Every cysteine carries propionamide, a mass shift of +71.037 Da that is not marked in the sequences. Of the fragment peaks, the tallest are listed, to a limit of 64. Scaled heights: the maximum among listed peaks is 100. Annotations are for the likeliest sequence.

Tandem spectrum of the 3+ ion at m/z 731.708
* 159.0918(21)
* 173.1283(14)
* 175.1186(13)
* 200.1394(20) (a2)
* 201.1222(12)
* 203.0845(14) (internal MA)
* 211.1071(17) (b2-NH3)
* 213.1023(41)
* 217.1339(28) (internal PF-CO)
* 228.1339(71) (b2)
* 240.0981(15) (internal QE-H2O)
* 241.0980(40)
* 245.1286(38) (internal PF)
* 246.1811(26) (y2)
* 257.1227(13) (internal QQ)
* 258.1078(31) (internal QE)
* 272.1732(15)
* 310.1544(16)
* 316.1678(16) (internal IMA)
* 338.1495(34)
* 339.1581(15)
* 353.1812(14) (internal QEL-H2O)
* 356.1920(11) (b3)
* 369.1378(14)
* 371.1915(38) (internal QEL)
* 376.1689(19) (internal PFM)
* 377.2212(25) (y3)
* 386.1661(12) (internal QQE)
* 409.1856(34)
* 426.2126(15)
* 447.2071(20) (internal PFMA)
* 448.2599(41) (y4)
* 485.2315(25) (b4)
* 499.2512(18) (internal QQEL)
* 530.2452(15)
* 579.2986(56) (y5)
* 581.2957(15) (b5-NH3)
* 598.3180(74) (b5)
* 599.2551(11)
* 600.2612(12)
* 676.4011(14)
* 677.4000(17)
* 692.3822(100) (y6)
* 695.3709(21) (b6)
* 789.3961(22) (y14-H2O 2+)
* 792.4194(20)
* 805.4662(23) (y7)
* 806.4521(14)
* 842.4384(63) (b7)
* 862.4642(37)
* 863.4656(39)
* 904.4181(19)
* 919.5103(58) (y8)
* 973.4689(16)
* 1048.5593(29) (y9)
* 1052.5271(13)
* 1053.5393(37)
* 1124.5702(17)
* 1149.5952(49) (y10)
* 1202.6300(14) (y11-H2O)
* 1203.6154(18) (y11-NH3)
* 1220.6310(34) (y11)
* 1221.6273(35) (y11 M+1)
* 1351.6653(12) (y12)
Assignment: VQQELPFMATENIIMAMVK
Conf.: 0.99
Could also be: none
PTMs: none
Formula: C97H161N23O28S3
Monoisotopic mass: 2192.1044 Da
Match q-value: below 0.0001
Source protein: Adenylosuccinate lyase (ADSL, A3KN12)
Neutral mass: 2192.102 Da

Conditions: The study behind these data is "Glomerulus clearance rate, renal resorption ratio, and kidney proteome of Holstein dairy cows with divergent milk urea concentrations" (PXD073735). The sample is from Bos taurus. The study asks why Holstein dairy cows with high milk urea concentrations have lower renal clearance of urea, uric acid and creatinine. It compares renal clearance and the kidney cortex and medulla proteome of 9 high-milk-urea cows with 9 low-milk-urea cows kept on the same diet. The sample: strain: German Holstein; material: kidney cortex and medulla; medium: total mixed ration, 15% crude protein. Digestion: trypsin. Instrument of acquisition: Q Exactive HF.